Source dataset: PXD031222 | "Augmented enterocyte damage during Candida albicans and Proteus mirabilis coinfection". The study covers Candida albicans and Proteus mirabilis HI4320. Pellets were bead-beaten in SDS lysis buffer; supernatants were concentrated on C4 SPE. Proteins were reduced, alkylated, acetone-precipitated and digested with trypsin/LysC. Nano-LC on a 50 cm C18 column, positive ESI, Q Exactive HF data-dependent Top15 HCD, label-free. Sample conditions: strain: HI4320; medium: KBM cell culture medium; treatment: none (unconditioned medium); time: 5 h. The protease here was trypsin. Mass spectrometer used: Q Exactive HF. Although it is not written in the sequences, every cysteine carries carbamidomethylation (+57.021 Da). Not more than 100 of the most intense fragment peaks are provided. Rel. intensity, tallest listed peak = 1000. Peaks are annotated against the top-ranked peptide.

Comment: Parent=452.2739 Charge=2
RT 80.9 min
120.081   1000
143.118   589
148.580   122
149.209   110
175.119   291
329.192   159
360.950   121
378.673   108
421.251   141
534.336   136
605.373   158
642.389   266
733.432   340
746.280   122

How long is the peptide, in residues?
The peptide is 8 residues long.

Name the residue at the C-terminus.
Arginine, i.e. R.

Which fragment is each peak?
F immonium at 120.081, a2 at 143.118, y1 at 175.119, y3 at 421.251, y4 at 534.336, y5 at 605.373, y6 at 733.432

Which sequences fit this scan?
GIQALFVR
Confidence: firm, 99%

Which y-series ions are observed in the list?
y1, y3, y4, y5 and y6.